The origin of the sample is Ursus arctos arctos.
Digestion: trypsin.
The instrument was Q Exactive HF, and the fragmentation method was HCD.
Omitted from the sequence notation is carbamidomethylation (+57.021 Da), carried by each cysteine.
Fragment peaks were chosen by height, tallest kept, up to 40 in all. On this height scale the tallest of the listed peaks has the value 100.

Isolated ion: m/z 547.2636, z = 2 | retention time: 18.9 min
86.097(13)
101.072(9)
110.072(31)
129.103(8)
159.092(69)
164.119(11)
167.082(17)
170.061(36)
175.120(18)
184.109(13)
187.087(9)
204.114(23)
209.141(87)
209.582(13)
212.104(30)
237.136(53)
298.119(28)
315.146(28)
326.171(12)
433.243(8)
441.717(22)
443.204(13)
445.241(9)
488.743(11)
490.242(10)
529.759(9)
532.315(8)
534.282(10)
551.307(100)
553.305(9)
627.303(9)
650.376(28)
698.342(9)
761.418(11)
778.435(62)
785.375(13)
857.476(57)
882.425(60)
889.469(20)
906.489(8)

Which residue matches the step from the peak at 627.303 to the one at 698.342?
Between the peaks lies a gap of 71.039, matching alanine (A), for which the residue mass is 71.037.

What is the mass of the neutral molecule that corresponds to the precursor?
(m/z − 1.00728) × 2 = 1092.513 Da.

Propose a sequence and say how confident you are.
PNPSAHWER (confidence 0.99)

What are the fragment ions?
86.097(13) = ?
101.072(9) = ?
110.072(31) = immonium H
129.103(8) = ?
159.092(69) = immonium W
164.119(11) = ?
167.082(17) = ?
170.061(36) = ?
175.120(18) = y1
184.109(13) = a2
187.087(9) = ?
204.114(23) = ?
209.141(87) = ?
209.582(13) = ?
212.104(30) = b2
237.136(53) = ?
298.119(28) = ?
315.146(28) = ?
326.171(12) = ?
433.243(8) = ?
441.717(22) = y7^2
443.204(13) = ?
445.241(9) = ?
488.743(11) = ?
490.242(10) = y3
529.759(9) = ?
532.315(8) = ?
534.282(10) = ?
551.307(100) = ?
553.305(9) = ?
627.303(9) = y4
650.376(28) = ?
698.342(9) = y5
761.418(11) = ?
778.435(62) = ?
785.375(13) = y6
857.476(57) = ?
882.425(60) = y7
889.469(20) = ?
906.489(8) = ?

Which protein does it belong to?
Serpin family F member 2 (SERPINF2, A0A452RKW1, Ursus americanus), residues 436 to 444 (not unique: other genes encoding it, 1).

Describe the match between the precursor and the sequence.
The theoretical m/z is 547.2623, which gives an error of +2.3 ppm.

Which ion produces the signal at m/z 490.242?
m/z 490.242: y3, the last 3 residues (WER), charge 1+.